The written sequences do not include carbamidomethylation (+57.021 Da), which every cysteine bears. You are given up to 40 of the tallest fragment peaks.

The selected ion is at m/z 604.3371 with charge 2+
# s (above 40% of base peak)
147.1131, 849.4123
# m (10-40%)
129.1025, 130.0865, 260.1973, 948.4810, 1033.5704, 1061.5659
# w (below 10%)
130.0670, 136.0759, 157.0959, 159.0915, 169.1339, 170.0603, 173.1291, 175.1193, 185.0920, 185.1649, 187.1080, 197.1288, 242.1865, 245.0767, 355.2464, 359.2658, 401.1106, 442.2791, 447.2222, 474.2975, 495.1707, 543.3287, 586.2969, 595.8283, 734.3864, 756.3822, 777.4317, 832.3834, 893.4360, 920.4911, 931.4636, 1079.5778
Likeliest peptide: RVVSYEDVLK
Assignment confidence: 99%
Mods: none
Error: -1.0 ppm
Matched intensity: 86%
Bond coverage: 6 of 9
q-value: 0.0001
Neutral mass: 1206.660 Da
Order taken from the database: R1-V3, Y5-E6
Fragment ions: 147.11 (y1 +K), 260.20 (y2 +L), 359.27 (y3 +V), 474.30 (y4 +D), 355.25 (b3 +RVV), 442.28 (b4 +S), 734.39 (b6 +YE), 849.41 (b7 +D), 948.48 (b8 +V), 1061.57 (b9 +L), 129.10 (y1-18), 130.09 (y1-17), 242.19 (y2-18), 832.38 (b7-17), 931.46 (b8-17), 920.49 (a8), 1033.57 (a9), 595.83 (precursor-17^2), 187.11 (int VS), 245.08 (int ED), 495.17 (int SYED), 136.08 (imm Y)

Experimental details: This one is from Bombyx mori. The sample: material: whole animal; time: egg, freshly laid (white); stage: egg. For digestion, trypsin was used. Setup: Orbitrap Exploris 480, HCD.